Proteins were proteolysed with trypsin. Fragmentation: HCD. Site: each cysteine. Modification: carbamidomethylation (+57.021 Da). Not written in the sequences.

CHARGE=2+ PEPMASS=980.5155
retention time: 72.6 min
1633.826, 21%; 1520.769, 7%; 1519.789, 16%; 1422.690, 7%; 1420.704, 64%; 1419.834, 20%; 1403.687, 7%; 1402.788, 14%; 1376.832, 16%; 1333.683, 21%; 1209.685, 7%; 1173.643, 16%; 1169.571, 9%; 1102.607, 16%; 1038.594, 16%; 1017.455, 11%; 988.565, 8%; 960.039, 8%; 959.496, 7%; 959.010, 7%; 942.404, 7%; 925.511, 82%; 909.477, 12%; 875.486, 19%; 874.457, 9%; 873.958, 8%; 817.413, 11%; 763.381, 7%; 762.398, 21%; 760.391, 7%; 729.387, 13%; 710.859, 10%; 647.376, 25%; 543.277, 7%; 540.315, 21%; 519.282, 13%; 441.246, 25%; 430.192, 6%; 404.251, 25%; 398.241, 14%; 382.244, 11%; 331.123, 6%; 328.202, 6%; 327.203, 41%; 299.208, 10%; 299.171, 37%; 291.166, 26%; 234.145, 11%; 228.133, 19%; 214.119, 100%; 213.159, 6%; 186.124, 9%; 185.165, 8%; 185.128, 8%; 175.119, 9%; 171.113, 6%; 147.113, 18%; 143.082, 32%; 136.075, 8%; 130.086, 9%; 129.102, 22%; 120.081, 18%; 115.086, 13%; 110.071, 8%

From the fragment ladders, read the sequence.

The precursor, m/z 980.5155 with charge state 2+, has neutral mass 1959.016 Da.

y ladder from the C-terminus, baseline water + proton = 19.018:
y1 147.113: +128.095 = K
y2 234.145: +87.032 = S
y3 291.166: +57.021 = G
y4 404.251: +113.085 = L/I
y5 519.282: +115.031 = D
y6 647.376: +128.094 = K
y7 762.398: +115.022 = D
y8 875.486: +113.088 = L/I
y9 988.565: +113.079 = L/I
y10 1102.607: +114.042 = N
y11 1173.643: +71.036 = A
y12 1333.683: +160.040 = C(+57.02)
y13 1420.704: +87.021 = S
y14 1519.789: +99.085 = V
y15 1633.826: +114.037 = N
What is left from the last y ion to MH+: 326.20 = a gap, not read here

b series from the N-terminal end, starting value H+ (1.007):
b? 143.082: +142.075 = a gap consistent with A + A
b? 214.119: +71.037 = A
b? 327.203: +113.084 = L/I
b? 441.246: +114.043 = N
b? 540.315: +99.069 = V

So far the sequence reads [142.075]ALNVSCANLLDKDLGSK, with masses in place of the unread parts. Leu and Ile weigh the same, so both are written L.

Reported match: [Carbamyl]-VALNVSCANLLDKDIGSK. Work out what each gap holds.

The gap of 142.075 is [Carbamyl]-V, calculated 142.074.
The peptide's calculated mass is 1959.010 Da.

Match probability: 99%
Fragment annotation:
  115.086 a1
  129.102 y1-H2O
  130.086 y1-NH3
  143.082 b1
  147.113 y1
  171.113 int. IG
  185.128 int. AL
  186.124 a2
  214.119 b2
  228.133 int. LN
  234.145 y2
  291.166 y3
  299.171 int. ALN
  299.208 a3
  327.203 b3
  398.241 int. ALNV
  404.251 y4
  441.246 b4
  519.282 y5
  540.315 b5
  647.376 y6
  710.859 y13(2+)
  760.391 y14(2+)
  762.398 y7
  817.413 y15(2+)
  873.958 y16(2+)
  874.457 y16(2+)+i
  875.486 y8
  909.477 y17(2+)
  988.565 y9
  1102.607 y10
  1173.643 y11
  1333.683 y12
  1403.687 y13-NH3
  1420.704 y13
  1519.789 y14
  1633.826 y15